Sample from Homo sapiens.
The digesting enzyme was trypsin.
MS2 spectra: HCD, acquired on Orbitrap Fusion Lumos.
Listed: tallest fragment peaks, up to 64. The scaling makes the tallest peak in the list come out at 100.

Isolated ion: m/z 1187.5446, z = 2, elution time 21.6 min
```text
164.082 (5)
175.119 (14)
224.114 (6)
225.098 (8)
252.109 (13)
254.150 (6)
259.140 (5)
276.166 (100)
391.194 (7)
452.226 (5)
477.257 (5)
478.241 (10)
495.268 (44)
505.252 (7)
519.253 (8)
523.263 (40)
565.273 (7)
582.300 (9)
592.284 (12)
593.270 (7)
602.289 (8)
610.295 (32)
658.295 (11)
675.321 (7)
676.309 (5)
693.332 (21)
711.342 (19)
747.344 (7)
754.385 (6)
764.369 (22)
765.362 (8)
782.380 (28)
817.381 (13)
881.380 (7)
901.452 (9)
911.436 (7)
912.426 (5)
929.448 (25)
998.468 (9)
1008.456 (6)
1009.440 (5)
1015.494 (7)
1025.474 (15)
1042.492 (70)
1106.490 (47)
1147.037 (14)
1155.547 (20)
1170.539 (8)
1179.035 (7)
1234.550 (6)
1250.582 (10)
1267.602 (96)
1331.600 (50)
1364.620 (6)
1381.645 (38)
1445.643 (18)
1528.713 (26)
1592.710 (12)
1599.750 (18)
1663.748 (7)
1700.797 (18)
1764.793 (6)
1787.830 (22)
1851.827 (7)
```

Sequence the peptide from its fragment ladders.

Precursor m/z = 1187.5446, charge = 2+, neutral mass = 2373.075 Da.

Start at 19.018 (water plus a proton) and follow the y series from the C-terminus:
y1 175.119: +156.101 = R
y2 276.166: +101.047 = T
y3 391.194: +115.028 = D
y4 519.253: +128.059 = Q
y 881.380: +362.127 = a gap, not read here
y 1009.440: +128.060 = Q
y 1106.490: +97.050 = P
y 1234.550: +128.060 = Q
y 1331.600: +97.050 = P
y 1445.643: +114.043 = N
y 1592.710: +147.067 = F
y 1663.748: +71.038 = A
y 1764.793: +101.045 = T
y 1851.827: +87.034 = S
End of the y ladder to MH+: 522.25 = a gap, not read here

The b series is read from the N-terminus and starts from a proton (1.007):
b 523.263: +522.256 = a gap, not read here
b 610.295: +87.032 = S
b 711.342: +101.047 = T
b 782.380: +71.038 = A
b 929.448: +147.068 = F

From these steps alone: [522.256 Da]STAFNPQPQ[362.127 Da]QDTR.

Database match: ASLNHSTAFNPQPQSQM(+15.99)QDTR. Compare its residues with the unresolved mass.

522.256 = ASLNH (calculated 522.255)
362.127 = SQM(+15.99) (calculated 362.126)
Whole peptide: calculated 2373.077 Da, measured 2373.075.

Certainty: high
Fragment assignments: y2 276.166, y11-CH4SO 1267.602, y9-CH4SO 1042.492, y11 1331.600, y9 1106.490, a5 495.268, b5 523.263, y12-CH4SO 1381.645, b6 610.295, b8 782.380, y13-CH4SO 1528.713, b9 929.448, y16-CH4SO 1787.830, b8-H2O 764.369, b7-H2O 693.332, parent-CH4SO 2+ 1155.547, b7 711.342, y15-CH4SO 1700.797, y14-CH4SO 1599.750, y12 1445.643, b10-H2O 1025.474, y1 175.119, int(NH) 252.109, y7-CH4SO 817.381, b6-H2O 592.284, y13 1592.710, b12-H2O 1250.582, a9 901.452, a6 582.300, y4 519.253, y5-CH4SO 602.289, int(HS) 225.098, b6-NH3 593.270, y16 1851.827, parent-NH3 2+ 1179.035, y14 1663.748, b5-H2O 505.252, y7 881.380, y3 391.194, b9-H2O 911.436, b3-H2O 254.150, a8 754.385, y10 1234.550, y15 1764.793, int(NH-CO) 224.114, b9-NH3 912.426, y2-NH3 259.140, int(SLNH) 452.226, y8 1009.440